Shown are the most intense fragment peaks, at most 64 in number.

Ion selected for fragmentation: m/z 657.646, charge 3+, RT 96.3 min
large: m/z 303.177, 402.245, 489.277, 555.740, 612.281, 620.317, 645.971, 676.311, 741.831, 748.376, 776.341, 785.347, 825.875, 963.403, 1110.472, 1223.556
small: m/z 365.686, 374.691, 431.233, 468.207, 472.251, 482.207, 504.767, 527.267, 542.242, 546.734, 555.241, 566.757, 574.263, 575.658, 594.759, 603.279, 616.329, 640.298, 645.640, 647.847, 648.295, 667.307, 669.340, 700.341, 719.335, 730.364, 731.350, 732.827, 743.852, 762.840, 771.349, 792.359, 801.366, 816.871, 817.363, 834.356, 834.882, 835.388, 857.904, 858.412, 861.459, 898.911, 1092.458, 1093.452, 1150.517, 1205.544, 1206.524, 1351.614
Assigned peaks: 303.177 = y2 +QR; 402.245 = y3 +V; 489.277 = y4 +S; 620.317 = y5 +M; 748.376 = y6 +Q; 374.691 = y6++; 861.459 = y7 +I; 431.233 = y7++; 504.767 = y8++ +F; 700.341 = y11++ +FDE; 743.852 = y12++ +S; 801.366 = y13++ +D; 857.904 = y14++ +L; 719.335 = b6; 834.356 = b7 +D; 963.403 = b8 +E; 1110.472 = b9 +F; 1223.556 = b10 +I; 1351.614 = b11 +Q; 472.251 = y4-NH3; 730.364 = y6-H2O; 731.350 = y6-NH3; 365.686 = y6-H2O++; 792.359 = y13-H2O++; 468.207 = b4-NH3; 555.241 = b5-NH3; 1092.458 = b9-H2O; 1093.452 = b9-NH3; 1205.544 = b10-H2O; 1206.524 = b10-NH3; 858.412 = y14++ iso1
Ranking:
#1 QQLDSFDEFIQMSVQR, 0.99
PTMs: none
Chemical formula: C85H131N23O29S
Calculated monoisotopic mass: 1969.9204 Da
Bond coverage: 13 of 15
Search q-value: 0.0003
Protein: DNA-directed RNA polymerase II subunit RPB2 (Polr2b, Q8CFI7)
Residues: 42-57
Organism: Mus musculus

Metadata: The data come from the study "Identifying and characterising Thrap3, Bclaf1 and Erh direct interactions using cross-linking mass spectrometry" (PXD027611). Species of origin: Mus musculus. Sample details: strain: mouse embryonic stem cells; material: nuclear extract; treatment: DSSO cross-linking; extract: anti-ARID1A immunoprecipitation, high-pH reversed-phase fractionated. The proteins underwent trypsin digestion. Which instrument and fragmentation? Orbitrap Fusion Lumos and CID.